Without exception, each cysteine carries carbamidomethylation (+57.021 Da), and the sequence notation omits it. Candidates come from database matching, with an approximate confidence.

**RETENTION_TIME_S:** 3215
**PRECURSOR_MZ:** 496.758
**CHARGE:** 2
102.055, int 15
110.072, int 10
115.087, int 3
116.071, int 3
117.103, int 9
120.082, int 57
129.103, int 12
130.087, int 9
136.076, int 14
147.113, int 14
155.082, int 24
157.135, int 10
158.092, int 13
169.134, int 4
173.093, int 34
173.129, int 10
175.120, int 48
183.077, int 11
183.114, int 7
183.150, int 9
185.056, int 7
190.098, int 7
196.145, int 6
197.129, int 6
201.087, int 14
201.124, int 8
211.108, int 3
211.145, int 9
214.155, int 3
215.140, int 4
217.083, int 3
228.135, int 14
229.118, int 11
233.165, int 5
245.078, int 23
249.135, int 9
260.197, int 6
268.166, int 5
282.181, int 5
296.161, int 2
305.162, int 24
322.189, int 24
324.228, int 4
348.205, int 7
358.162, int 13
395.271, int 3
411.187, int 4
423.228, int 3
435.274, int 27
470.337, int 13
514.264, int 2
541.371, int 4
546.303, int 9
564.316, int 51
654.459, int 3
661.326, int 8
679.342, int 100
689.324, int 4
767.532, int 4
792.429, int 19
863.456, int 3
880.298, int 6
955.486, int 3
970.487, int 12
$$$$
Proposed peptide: EAIDEIFR
Match probability: 99%
Modifications: none; Monoisotopic mass: 991.4975 Da; Backbone bonds with an ion: 6 of 7; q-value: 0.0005; Neutral mass: 991.501 Da; Order not shown by the fragments: E1-A2
Interpreted peaks: a1+ 102.06, immonium F 120.08, y1-NH3+ 158.09, a2+ 173.09, y1+ 175.12, b2-H2O+ 183.08, b2+ 201.09, internal ID-CO 201.12, internal DE-CO 217.08, internal ID 229.12, internal DE 245.08, b3-H2O+ 296.16, y2-NH3+ 305.16, y2+ 322.19, internal IDE 358.16, b4-H2O+ 411.19, y7-H2O++ 423.23, y3+ 435.27, y4-H2O+ 546.30, y4+ 564.32, y5-H2O+ 661.33, y5+ 679.34, y6+ 792.43

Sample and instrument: Sample details: organism: Treponema sp. T19; material: cell pellet. The proteins underwent trypsin digestion. Which instrument? Q Exactive.